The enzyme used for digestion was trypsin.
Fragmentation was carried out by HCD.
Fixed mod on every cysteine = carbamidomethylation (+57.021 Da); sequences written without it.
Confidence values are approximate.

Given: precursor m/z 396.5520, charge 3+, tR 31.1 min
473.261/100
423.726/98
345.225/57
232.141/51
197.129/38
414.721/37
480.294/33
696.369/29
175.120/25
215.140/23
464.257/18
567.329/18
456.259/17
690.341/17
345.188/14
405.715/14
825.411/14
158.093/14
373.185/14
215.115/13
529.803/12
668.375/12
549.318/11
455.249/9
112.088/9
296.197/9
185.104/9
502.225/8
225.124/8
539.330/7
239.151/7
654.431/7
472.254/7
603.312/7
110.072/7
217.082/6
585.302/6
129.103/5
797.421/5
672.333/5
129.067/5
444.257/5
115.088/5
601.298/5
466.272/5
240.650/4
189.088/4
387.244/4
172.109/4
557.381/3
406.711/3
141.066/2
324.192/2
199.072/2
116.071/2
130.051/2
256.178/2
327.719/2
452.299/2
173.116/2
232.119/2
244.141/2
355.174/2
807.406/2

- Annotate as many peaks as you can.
    175.120 y1+
  232.141 y2+
  345.225 y3+
  173.116 y3++
  603.312 y5+
  690.341 y6+
  423.726 y7++
  473.261 y8++
  529.803 y9++
  158.093 y1-NH3+
  215.115 y2-NH3+
  456.259 y4-H2O+
  585.302 y5-H2O+
  672.333 y6-H2O+
  414.721 y7-H2O++
  464.257 y8-H2O++
  225.124 b2-H2O+
  324.192 b3-H2O+
  480.294 b4-H2O+
  240.650 b4-H2O++
  567.329 b5-H2O+
  696.369 b6-H2O+
  825.411 b7-H2O+
  215.140 a2+
  189.088 int(SE-CO)
  199.072 int(SE-H2O)
  217.082 int(SE)
  244.141 int(RS)
  256.178 int(VR)
  355.174 int(RSE-H2O)
  373.185 int(RSE)
  472.254 int(VRSE)
  502.225 int(RSEE)
  112.088 immonium R-NH3

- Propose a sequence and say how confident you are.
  {"ELVRSEELGR": "very strong"}

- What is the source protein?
  Sphingosine kinase 1 (SPHK1, Q9NYA1), residues 62 to 71.